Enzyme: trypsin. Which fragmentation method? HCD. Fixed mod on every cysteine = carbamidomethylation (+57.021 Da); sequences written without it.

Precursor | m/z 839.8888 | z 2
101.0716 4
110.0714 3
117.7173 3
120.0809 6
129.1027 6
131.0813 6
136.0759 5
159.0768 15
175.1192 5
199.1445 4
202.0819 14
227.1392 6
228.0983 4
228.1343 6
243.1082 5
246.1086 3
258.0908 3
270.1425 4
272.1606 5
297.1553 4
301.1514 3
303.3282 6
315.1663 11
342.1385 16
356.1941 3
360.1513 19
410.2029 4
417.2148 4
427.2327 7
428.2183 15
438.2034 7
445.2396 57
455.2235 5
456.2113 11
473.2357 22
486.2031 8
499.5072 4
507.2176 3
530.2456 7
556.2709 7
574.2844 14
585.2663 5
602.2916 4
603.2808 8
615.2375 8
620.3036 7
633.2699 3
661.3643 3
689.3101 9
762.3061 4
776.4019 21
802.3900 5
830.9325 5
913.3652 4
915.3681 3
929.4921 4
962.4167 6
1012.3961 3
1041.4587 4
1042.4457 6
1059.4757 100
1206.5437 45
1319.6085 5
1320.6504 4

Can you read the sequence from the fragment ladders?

The 2+ precursor ion, m/z 839.8888, has neutral mass 1677.763 Da.

y series from the C-terminal end, starting value H2O + H+ (19.018):
y(n) 445.2396: +426.2218 = a gap, not read here
y(n) 574.2844: +129.0448 = E
y(n) 689.3101: +115.0257 = D
y(n) 802.3900: +113.0799 = L/I
y(n) 962.4167: +160.0267 = C(+57.02)
y(n) 1059.4757: +97.0590 = P
y(n) 1206.5437: +147.0680 = F
MH+ - last y ion: 472.23 = a gap, not read here

b series, reading in from the N-terminus, initial value a proton (1.007):
b2 159.0768: +158.0695 = possibly A + S, or G + T
b3 246.1086: +87.0318 = S
b4 360.1513: +114.0427 = N
b5 473.2357: +113.0844 = L/I
b6 620.3036: +147.0679 = F

Putting the steps together: {158.0695}SNLFPCLDE{426.2218}. This is not a full sequence. Mass does not tell L from I, so L stands for either.

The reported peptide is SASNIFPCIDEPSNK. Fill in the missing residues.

158.0695 = SA (calculated 158.069)
426.2218 = PSNK (calculated 426.223)
Peptide mass: 1677.767 Da (calculated).

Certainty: confident, 99%
Assigned peaks:
- 445.2396: y4
- 574.2844: y5
- 689.3101: y6
- 802.3900: y7
- 962.4167: y8
- 1059.4757: y9
- 530.2456: y9++
- 1206.5437: y10
- 159.0768: b2
- 246.1086: b3
- 360.1513: b4
- 473.2357: b5
- 620.3036: b6
- 129.1027: y1-H2O
- 427.2327: y4-H2O
- 428.2183: y4-NH3
- 556.2709: y5-H2O
- 1041.4587: y9-H2O
- 1042.4457: y9-NH3
- 228.0983: b3-H2O
- 342.1385: b4-H2O
- 455.2235: b5-H2O
- 456.2113: b5-NH3
- 602.2916: b6-H2O
- 603.2808: b6-NH3
- 131.0813: a2
- 202.0819: internal-SN
- 228.1343: internal-NI
- 258.0908: internal-PC
- 297.1553: internal-SNI-H2O
- 315.1663: internal-SNI
- 486.2031: internal-PCID
- 120.0809: immonium F